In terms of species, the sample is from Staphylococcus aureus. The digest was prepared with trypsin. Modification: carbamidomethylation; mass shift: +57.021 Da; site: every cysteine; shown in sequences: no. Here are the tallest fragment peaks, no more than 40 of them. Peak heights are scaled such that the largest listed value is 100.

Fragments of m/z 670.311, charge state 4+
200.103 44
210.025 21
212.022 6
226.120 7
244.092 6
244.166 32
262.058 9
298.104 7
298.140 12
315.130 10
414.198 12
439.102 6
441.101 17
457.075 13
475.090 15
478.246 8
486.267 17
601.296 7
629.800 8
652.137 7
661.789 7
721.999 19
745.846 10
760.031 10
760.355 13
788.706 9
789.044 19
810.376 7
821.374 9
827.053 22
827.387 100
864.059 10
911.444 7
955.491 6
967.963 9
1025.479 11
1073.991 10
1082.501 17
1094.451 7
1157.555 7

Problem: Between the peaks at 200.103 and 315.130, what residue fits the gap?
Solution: The interval measures 115.027 and matches aspartate (D), residue mass 115.027.

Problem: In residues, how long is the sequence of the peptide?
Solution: Number of residues: 24.

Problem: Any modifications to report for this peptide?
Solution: No, nothing to report.

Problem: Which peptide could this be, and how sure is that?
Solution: AQDSLNDNTTKTMTSDKPEDNQPK - high

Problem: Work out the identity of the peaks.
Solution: y2 (244.166), y4 (486.267), y5 (601.296), y7 (827.387), y7^2 (414.198), y8 (955.491), y8^2 (478.246), y10 (1157.555), y11^2 (629.800), y13^2 (745.846), y17^2 (967.963), y18^2 (1025.479), y19^2 (1082.501), y19^3 (721.999), y21^3 (788.706), y22^3 (827.053), b2 (200.103), b3 (315.130), y19-NH3^2 (1073.991), b3-NH3 (298.104), internal QP (226.120), internal QD (244.092), y21^3 13C (789.044)

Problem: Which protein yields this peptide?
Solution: Lytic regulatory protein (Q9ZB00), residues 347 to 370 (other genes whose proteins hold it: 20).